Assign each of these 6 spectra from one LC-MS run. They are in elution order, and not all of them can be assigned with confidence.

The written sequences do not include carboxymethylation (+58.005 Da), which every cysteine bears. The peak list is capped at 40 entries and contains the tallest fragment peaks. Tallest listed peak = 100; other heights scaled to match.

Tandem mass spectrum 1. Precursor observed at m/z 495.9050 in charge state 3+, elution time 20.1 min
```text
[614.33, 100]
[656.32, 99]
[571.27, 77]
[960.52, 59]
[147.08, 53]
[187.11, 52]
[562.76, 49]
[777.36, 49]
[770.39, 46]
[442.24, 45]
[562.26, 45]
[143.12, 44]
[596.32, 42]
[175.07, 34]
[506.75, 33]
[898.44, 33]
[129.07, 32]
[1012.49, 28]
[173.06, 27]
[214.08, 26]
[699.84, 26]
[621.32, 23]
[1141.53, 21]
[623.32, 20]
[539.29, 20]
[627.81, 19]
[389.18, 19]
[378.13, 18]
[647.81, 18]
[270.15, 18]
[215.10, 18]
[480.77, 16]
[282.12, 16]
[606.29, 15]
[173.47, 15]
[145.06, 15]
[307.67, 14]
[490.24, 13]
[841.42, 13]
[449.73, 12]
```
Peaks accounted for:
129.07 internal-GA
145.06 internal-SG
147.08 a2
175.07 b2
214.08 b3-H2O
449.73 y8^2
506.75 y9^2
562.26 y10-H2O^2
562.76 y10-H2O^2+i
571.27 y10^2
606.29 y5-NH3
623.32 y5
627.81 y11^2
647.81 y12-NH3^2
656.32 y12^2
699.84 y13^2
770.39 y6
841.42 y7
898.44 y8
1012.49 y9
1141.53 y10
Candidate: SSGIENGAFQGM[Dioxidation]KK
How sure: high, 90%
Mass error: +0.2 ppm

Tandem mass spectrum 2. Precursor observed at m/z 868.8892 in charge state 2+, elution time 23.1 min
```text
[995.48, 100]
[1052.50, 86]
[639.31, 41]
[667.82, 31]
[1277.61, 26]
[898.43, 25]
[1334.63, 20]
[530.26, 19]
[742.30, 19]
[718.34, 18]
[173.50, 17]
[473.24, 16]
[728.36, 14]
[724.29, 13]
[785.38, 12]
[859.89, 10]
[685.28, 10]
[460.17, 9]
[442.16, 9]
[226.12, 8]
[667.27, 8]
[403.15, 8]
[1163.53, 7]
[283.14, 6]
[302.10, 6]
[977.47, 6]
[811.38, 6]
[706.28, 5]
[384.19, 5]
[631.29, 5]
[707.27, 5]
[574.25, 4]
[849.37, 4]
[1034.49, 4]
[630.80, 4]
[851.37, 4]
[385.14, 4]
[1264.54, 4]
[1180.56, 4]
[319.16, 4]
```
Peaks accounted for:
283.14 internal-QGP
667.27 b7-H2O
685.28 b7
724.29 b8-H2O
728.36 y7
742.30 b8
859.89 p-H2O^2
898.43 y9
995.48 y10
1052.50 y11
1163.53 y12-NH3
1180.56 y12
Candidate: GESGP[Oxidation]P[Oxidation]QGPGP[Oxidation]QGP[Oxidation]P[Oxidation]GP[Oxidation]K
How sure: very low, 30%

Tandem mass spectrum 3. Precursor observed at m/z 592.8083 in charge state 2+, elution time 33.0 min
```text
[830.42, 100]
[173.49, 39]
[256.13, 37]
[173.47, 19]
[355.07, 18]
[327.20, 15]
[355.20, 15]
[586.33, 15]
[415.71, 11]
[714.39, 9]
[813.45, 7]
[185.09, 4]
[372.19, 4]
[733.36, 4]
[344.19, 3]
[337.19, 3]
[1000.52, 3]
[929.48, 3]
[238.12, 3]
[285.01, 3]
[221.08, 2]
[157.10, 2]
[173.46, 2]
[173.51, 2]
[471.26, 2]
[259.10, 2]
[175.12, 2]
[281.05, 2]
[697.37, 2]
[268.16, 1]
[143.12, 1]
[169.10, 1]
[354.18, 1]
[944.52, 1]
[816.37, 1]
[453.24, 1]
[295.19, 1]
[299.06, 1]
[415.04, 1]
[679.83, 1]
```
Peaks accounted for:
157.10 a2
169.10 internal-PA
175.12 y1
185.09 b2
238.12 b3-H2O
256.13 b3
268.16 internal-PAV
327.20 a4
337.19 b4-H2O
355.20 b4
415.71 y8^2
733.36 y7
830.42 y8
929.48 y9
1000.52 y10
Candidate: SPAVPGGAM[Dioxidation]PIR
How sure: low, 40%

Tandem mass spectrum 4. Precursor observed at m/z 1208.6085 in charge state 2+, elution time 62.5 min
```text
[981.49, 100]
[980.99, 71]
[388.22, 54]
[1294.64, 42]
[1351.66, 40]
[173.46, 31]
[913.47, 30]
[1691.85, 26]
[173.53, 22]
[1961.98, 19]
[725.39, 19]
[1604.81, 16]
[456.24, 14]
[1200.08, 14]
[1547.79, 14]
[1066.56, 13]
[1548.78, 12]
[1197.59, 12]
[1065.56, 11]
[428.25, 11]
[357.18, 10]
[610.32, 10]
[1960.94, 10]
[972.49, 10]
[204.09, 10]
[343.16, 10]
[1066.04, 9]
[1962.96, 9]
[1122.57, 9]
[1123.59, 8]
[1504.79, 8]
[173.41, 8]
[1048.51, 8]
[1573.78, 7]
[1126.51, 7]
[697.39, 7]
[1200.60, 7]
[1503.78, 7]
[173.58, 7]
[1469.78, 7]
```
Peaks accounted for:
343.16 b4
357.18 internal-P[Oxidation]GVS
388.22 y4
428.25 a5
456.24 b5
697.39 a8
725.39 b8
913.47 y10
972.49 y22-NH3^2
980.99 y22^2
981.49 y22^2+i
1065.56 b12
1066.04 y24^2
1066.56 b12+i
1122.57 b13
1197.59 y13
1294.64 y14
1351.66 y15
1547.79 y17
1604.81 y18
1691.85 y19
Candidate: GEVGLP[Oxidation]GVSGPVGPP[Oxidation]GNP[Oxidation]GANGLP[Oxidation]GAK
How sure: very low, 35%

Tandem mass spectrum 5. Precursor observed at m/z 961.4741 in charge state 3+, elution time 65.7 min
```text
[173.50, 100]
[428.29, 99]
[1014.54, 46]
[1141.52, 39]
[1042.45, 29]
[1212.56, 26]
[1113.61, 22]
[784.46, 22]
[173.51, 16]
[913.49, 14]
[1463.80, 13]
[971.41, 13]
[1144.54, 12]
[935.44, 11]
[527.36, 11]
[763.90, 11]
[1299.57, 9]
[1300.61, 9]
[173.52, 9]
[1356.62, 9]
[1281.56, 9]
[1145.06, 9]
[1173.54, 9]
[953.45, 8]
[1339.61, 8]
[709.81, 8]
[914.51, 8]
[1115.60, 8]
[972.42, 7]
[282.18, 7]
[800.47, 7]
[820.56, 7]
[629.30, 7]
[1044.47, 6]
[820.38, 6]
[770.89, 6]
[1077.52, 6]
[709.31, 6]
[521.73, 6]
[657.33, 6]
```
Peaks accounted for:
282.18 internal-PAL
428.29 y4
521.73 b9^2
527.36 y5
763.90 y15^2
784.46 y8
913.49 y9
971.41 b8
1014.54 y10
1042.45 b9
1113.61 y11
1141.52 b10
1212.56 b11
1281.56 b12-H2O
1299.57 b12
1356.62 b13
Candidate: IM[Dioxidation]EIHEDAAVASGPTSQVTEGEAVPALK
How sure: very low, 35%

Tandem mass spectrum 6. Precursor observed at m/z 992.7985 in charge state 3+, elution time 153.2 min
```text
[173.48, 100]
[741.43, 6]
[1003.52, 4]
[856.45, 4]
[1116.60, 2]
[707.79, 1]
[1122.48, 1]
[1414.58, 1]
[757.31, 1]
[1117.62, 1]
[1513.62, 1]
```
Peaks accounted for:
741.43 y6
856.45 y7
1003.52 y8
1116.60 y9
1122.48 b11
1414.58 b13
1513.62 b14
Candidate: TVGM[Dioxidation]VAGDEETYEVFAELFDPVIQER
How sure: very low, 35%

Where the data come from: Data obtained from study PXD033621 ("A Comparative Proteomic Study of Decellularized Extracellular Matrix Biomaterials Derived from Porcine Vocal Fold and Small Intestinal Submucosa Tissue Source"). Sample source (organism): Sus scrofa. The proteins underwent trypsin digestion. Analysis was carried out on Orbitrap Fusion.